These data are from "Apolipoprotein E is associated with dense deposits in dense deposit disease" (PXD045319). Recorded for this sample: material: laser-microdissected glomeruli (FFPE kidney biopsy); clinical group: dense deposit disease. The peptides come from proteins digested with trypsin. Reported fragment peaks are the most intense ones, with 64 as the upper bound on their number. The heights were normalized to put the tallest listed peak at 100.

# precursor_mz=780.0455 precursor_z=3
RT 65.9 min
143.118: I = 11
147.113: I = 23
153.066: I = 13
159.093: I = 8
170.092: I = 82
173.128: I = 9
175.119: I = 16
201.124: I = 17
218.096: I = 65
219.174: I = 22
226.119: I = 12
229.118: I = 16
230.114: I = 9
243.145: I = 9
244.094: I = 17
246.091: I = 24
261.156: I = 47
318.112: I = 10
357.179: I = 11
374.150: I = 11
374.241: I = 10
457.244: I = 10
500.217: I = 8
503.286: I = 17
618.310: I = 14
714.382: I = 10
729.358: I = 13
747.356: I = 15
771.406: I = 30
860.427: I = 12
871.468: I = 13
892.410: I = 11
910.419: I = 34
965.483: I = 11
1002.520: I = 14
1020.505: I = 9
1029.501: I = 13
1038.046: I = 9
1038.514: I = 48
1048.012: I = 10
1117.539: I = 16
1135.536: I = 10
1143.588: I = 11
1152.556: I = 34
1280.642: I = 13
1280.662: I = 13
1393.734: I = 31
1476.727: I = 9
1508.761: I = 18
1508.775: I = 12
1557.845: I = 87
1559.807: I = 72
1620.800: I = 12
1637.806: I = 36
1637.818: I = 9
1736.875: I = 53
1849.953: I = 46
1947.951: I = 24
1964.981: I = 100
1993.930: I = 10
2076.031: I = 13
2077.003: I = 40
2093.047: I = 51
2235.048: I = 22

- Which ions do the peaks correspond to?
  y1 +K	147.113
y2 +N	261.156
y3 +I	374.241
y4 +E	503.286
y5 +D	618.310
y6 +E	747.356
y7 +Y	910.419
y8 +K	1038.514
y9 +N	1152.556
y10 +K	1280.642
y11 +L	1393.734
y12 +D	1508.761
y13 +E	1637.806
y14 +V	1736.875
y15 +L	1849.953
y16 +D	1964.981
y17 +Q	2093.047
b2 +NM	246.091
b3 +Q	374.150
y2-H2O	243.145
y7-H2O	892.410
y8-H2O	1020.505
y9-NH3	1135.536
y14-NH3(2+)	860.427
y16-NH3	1947.951
y17-NH3	2076.031
a2	218.096
DL-CO internal	201.124
DL internal	229.118
QD internal	244.094
QDL internal	357.179

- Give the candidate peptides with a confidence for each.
  NMQDLVEDLKNKYEDEINK
Posterior probability: 99%

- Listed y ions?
  y1, y2, y3, y4, y5, y6, y7, y8, y9, y10, y11, y12, y13, y14, y15, y16 and y17.

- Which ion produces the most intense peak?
  The peak at m/z 1964.981 is the ion y16, which here means the last 16 residues (DLVEDLKNKYEDEINK), charge 1+.